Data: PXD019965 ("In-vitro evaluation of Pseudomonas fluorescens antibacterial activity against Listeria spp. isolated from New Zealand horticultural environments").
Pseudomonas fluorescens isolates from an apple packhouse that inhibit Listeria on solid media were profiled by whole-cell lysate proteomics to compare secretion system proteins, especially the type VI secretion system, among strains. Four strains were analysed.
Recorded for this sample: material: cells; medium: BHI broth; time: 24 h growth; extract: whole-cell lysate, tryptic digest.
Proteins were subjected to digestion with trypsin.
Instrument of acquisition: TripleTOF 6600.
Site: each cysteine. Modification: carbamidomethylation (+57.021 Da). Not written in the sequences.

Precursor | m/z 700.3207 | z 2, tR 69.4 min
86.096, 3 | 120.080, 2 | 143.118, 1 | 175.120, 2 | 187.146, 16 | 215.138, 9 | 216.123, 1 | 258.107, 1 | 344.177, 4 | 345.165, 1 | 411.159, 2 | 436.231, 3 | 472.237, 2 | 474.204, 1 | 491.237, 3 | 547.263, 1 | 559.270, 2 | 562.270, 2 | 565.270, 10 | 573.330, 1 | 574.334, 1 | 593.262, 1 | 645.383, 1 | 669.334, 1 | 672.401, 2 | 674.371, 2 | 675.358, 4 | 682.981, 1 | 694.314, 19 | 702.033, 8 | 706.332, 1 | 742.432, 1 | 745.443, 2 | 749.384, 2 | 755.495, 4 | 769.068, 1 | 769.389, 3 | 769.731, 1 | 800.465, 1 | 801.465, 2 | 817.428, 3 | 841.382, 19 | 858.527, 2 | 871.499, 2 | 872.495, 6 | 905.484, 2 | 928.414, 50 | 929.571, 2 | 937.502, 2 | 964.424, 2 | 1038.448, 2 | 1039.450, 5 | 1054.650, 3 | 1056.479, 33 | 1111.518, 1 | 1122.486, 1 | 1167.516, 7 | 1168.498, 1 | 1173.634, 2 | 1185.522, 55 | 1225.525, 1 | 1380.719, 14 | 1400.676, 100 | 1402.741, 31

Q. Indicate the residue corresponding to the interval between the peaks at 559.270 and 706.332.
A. Taking the difference yields 147.062, in agreement with phenylalanine (F), residue mass 147.068.

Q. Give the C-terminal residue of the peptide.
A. The residue is arginine (R).

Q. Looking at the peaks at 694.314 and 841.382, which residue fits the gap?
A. The observed gap, 147.068, agrees with the residue mass of phenylalanine (F), 147.068.

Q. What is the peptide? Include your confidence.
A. TLEQSFEEFNR
Posterior probability: 0.90
Other contenders: n/a

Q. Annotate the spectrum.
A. [(1185.522, "y9"), (928.414, "y7"), (1056.479, "y8"), (841.382, "y6"), (694.314, "y5"), (187.146, "a2"), (565.270, "y4"), (215.138, "b2"), (1167.516, "y9-H2O"), (1039.450, "y8-NH3"), (344.177, "b3"), (436.231, "y3"), (86.096, "immonium L/I"), (472.237, "b4"), (175.120, "y1"), (559.270, "b5"), (120.080, "immonium F"), (1038.448, "y8-H2O"), (964.424, "b8"), (706.332, "b6"), (593.262, "y9^2"), (547.263, "y4-H2O"), (1225.525, "b10"), (1168.498, "y9-NH3"), (258.107, "internal-EQ")]

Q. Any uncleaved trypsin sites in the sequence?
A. No site was missed.

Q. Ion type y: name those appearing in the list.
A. y1, y3, y4, y5, y6, y7, y8 and y9.

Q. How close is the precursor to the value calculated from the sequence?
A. The calculated m/z is 700.3281, so the error is -10.5 ppm.

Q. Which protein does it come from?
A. Chain length determinant protein (fepE, A0A379IBL0), residues 118 to 128; it is shared, with other genes numbering 4.